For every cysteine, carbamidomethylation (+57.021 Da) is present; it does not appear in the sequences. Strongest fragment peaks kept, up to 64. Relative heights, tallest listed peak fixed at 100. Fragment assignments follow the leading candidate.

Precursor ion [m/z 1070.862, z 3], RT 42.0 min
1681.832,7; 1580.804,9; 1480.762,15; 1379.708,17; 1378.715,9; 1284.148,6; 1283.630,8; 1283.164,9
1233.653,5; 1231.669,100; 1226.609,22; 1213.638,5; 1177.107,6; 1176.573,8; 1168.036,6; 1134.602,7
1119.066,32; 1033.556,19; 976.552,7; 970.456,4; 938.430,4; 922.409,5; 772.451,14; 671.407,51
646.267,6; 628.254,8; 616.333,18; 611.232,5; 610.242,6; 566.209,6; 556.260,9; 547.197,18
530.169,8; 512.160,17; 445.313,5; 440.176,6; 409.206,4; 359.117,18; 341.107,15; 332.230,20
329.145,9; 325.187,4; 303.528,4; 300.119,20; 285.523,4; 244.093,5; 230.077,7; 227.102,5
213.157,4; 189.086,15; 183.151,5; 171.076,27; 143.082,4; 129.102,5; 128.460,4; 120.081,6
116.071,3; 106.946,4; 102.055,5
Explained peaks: 102.055: imm. E; 120.081: imm. F; 129.102: y1-H2O; 171.076: b2-H2O; 189.086: b2; 213.157: internal VL; 227.102: internal PE; 230.077: internal ND; 244.093: internal EN; 300.119: b3-H2O; 325.187: internal NPI; 329.145: internal NDV; 332.230: y3; 341.107: internal END-H2O; 359.117: internal END; 445.313: y4; 530.169: b5-NH3; 547.197: b5; 556.260: internal PISEE; 616.333: y12^2+; 628.254: b6-H2O; 646.267: b6; 671.407: y6; 772.451: y7; 976.552: y9; 1033.556: y10; 1119.066: y21^2+; 1134.602: y11; 1213.638: y12-H2O; 1226.609: y23^2+; 1231.669: y12; 1283.164: y24^2+; 1378.715: y13; 1580.804: y15
Putative IDs:
- STENDVLTNPISEETTTFPTGGFTPEIGKK (prob. 0.99)
Elemental formula: C140H220N34O52
Intensity explained: 76%
Bond coverage: 15 of 29
Protein: Sperm equatorial segment protein 1 (SPESP1, Q6UW49)
Protein positions: 84-113
Organism: Homo sapiens

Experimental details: Organism of origin: Homo sapiens. Conditions of this sample: material: ejaculated spermatozoa. MS/MS fragmentation: HCD.